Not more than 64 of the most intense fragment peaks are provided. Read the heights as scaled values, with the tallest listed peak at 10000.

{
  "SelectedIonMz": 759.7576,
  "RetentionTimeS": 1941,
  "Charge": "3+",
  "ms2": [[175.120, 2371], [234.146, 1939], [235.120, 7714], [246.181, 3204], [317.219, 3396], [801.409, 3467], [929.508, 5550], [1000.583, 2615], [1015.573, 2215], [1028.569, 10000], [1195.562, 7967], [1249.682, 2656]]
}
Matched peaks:
m/z 246.18: y(2) +VK
m/z 317.22: y(3) +A
m/z 1015.57: y(10)
m/z 1249.68: y(12) +PH
m/z 801.41: b(7)
m/z 929.51: b(8) +K
m/z 1028.57: b(9) +V
m/z 1000.58: a(9)
m/z 235.12: int PH
Putative IDs:
* EVRDTSLKVPHGEQGTIIAVK, probability 0.90
Modifications: none
Elemental formula: C99H169N29O32
Mass error: +0.9 ppm
Explained intensity: 77%
Backbone bonds with an ion: 6 of 20
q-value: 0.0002
Neutral mass: 2276.251 Da
Stretches of unproven order: E1-L7, P10-H11, G12-I18, V20-K21

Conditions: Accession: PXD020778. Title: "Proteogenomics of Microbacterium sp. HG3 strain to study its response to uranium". Sample species: Microbacterium sp. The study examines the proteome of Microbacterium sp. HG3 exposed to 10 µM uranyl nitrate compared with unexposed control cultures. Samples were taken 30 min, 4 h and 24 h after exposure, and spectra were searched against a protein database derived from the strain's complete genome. Sample details: strain: HG3. Proteolysis was carried out with trypsin. The spectra were recorded on Q Exactive HF.